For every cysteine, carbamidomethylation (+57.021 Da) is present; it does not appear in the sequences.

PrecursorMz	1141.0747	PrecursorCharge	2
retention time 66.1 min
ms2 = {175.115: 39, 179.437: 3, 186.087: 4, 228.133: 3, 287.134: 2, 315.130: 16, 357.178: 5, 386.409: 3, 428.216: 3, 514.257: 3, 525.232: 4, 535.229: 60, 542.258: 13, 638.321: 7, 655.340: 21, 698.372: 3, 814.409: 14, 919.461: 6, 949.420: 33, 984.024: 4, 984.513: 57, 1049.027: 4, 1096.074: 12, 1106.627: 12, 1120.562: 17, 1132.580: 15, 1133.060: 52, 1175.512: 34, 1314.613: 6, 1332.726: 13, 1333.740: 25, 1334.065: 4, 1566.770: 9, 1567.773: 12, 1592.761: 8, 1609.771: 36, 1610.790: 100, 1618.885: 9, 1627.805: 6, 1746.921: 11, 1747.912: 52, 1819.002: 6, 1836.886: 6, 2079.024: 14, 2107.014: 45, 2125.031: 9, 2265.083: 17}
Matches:
  ANELNIPVVRPEWVEACER (99%)
Molecular formula: C99H157N29O31S; Share of listed intensity explained: 42%; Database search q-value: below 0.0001; Residues whose order the peaks leave open: A1-N2, P7-R10, P11-E12, W13-E15, A16-E18
Assignments:
535.229,y4
2107.014,b18
1609.771,y13-NH3
1175.512,y9
949.420,y7
655.340,b6
315.130,b3
2079.024,y17-NH3
1332.726,b12
542.258,b5
1106.627,b10
1746.921,b15
638.321,b6-NH3
1836.886,y15-NH3
357.178,internal NEL
525.232,b5-NH3
984.024,y16^2+
186.087,b2
428.216,b4
228.133,internal LN
287.134,a3

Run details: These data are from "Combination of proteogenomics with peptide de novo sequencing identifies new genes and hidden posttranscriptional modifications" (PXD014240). Material from Sordaria macrospora was analysed. Experimental condition: strain: R19027 (wild type); genotype: wild type; genome: PRJNA391581; material: mycelium; time: 7 days; medium: BMM liquid medium; method: trypsin digestion, pH 8. The protease used was trypsin.